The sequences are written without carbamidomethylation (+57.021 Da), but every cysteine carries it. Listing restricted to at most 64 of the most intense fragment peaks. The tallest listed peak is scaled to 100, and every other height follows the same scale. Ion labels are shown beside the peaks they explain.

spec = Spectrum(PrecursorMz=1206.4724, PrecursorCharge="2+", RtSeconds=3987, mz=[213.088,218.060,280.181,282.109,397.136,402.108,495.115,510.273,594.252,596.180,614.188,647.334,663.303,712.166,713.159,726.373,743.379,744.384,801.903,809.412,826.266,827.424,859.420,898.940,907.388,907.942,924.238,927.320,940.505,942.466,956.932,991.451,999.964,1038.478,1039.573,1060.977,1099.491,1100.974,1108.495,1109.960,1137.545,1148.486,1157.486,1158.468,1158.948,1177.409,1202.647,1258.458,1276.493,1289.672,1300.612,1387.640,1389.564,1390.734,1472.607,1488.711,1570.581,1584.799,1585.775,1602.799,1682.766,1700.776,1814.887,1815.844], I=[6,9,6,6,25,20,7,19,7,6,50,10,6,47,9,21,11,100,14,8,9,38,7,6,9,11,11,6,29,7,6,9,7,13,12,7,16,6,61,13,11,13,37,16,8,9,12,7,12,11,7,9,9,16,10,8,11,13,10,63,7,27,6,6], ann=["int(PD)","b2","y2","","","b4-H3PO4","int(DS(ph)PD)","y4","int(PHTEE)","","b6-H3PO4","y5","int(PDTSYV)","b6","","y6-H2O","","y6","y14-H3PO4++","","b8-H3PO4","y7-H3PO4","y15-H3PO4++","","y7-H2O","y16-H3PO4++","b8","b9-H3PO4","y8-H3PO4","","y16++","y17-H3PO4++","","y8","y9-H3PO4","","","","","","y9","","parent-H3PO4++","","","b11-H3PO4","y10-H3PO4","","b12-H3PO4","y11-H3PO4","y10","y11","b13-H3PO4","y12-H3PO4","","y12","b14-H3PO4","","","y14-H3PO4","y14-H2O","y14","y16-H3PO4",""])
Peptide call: GCDS(ph)PDPDTSYVLT(ph)PHTEEK(+4)
How sure: secure
Monoisotopic mass: 2410.9215 Da; Precursor mass error: +3.6 ppm; Cleavages seen: 12 of 19; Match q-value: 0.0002; Protein match: Myocyte-specific enhancer factor 2A (MEF2A, Q02078); Species: Homo sapiens; Order not fixed by the main ion series: G1-C2, D3-S4, P5-D6, P7-D8, L13-T14, T17-E18, E19-K20

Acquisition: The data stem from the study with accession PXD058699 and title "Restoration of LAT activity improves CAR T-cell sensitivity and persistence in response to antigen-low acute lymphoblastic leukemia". This sample is of Homo sapiens origin. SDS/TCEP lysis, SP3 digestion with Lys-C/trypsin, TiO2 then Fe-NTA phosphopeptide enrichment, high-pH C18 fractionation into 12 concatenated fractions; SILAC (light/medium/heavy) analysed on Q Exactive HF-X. Conditions of this sample: strain: Jurkat (CD22BBz CAR clone) co-incubated with NALM6; material: cells; time: 15 min co-incubation; extract: phosphopeptides (TiO2 and Fe-NTA enrichment); fraction: high pH fraction 6. Proteins were cut into peptides with trypsin. Measured on Q Exactive HF-X (HCD).